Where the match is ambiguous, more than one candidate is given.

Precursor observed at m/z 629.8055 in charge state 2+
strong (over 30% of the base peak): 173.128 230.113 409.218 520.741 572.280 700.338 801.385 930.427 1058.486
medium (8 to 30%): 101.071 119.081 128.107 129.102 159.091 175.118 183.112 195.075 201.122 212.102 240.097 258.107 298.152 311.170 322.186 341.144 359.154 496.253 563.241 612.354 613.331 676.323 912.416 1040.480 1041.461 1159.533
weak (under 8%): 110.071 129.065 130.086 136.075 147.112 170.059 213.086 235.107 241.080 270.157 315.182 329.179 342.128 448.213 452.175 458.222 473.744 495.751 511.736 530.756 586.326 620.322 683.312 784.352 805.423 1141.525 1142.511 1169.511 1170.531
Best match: VTQETQYSFR
Posterior probability: 99%
Lower-ranked matches: none in contention
PTMs: none; Chemical formula: C55H83N15O19; Precursor mass error: -2.0 ppm; Bonds covered: 9 of 9; Source protein: Pseudouridine synthase (VC_2223, Q9KPY9); Taxon: Vibrio cholerae; Neutral mass: 1257.596 Da; Order taken from the database: none
Ions assigned:
mz,ion
175.118,y1+
322.186,y2+
409.218,y3+
572.280,y4+
700.338,y5+
801.385,y6+
930.427,y7+
1058.486,y8+
1159.533,y9+
201.122,b2+
329.179,b3+
458.222,b4+
683.312,y5-NH3+
784.352,y6-NH3+
912.416,y7-H2O+
1040.480,y8-H2O+
1041.461,y8-NH3+
520.741,y8-H2O++
1141.525,y9-H2O+
1142.511,y9-NH3+
183.112,b2-H2O+
311.170,b3-H2O+
173.128,a2+
212.102,int. TQ-H2O
230.113,int. TQ
235.107,int. SF
240.097,int. QE-H2O
258.107,int. QE
341.144,int. TQE-H2O
359.154,int. TQE
101.071,imm. Q
136.075,imm. Y

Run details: The sample was prepared from Vibrio cholerae O1 biovar El Tor str. N16961. Digested with trypsin. How were the spectra acquired? On Q Exactive Plus, using HCD.